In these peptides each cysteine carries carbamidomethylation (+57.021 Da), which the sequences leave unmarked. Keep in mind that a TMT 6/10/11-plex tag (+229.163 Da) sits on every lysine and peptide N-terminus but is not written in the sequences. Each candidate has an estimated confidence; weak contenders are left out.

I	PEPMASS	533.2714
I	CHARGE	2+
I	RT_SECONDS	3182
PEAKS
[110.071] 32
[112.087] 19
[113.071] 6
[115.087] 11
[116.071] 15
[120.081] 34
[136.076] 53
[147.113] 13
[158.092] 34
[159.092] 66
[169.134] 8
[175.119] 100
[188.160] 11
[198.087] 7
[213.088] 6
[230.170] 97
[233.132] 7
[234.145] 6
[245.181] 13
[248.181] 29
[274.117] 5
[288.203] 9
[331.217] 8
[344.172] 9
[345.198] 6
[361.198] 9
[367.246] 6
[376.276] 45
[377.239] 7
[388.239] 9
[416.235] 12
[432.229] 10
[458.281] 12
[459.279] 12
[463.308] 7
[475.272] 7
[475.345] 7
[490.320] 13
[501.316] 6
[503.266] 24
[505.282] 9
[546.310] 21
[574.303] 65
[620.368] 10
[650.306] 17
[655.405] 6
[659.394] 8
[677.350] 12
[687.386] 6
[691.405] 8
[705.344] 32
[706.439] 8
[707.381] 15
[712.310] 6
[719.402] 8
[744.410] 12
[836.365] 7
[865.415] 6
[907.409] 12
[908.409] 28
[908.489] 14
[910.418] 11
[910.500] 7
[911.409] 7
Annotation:
  112.087 imm. R-NH3
  158.092 y1-NH3
  159.092 imm. W
  175.119 y1
  230.170 whole tag
  344.172 y2-NH3
  361.198 y2
  388.239 a2
  416.235 b2
  475.272 a3
  503.266 b3
  546.310 a4
  574.303 b4
  650.306 y5
  677.350 a5
  705.344 b5
Best match: GESAMWR, 0.99
Calculated monoisotopic mass: 1064.5276 Da
Matched intensity: 47%
Bonds covered: 5 of 6
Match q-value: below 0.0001
Source protein: Golgin subfamily A member 2 (GOLGA2, Q08379)
Location: 402-408
Species: Homo sapiens

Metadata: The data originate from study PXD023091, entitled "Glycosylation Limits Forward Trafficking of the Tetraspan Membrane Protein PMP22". Species: Homo sapiens. The study asks how N-glycosylation and ER quality control factors limit plasma membrane trafficking of PMP22 and its Charcot-Marie-Tooth disease variants. Myc-tagged wild type, glycosylation-deficient N41Q and unstable L16P PMP22 were expressed in HEK293 cells and co-immunoprecipitated with anti-myc beads; interacting proteins were quantified by TMT 6-plex against mock (untagged) controls. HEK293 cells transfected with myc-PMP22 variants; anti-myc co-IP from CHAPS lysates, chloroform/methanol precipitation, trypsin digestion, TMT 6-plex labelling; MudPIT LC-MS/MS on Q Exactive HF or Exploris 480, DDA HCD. Peptides were generated by digestion with trypsin. Fragmented using HCD.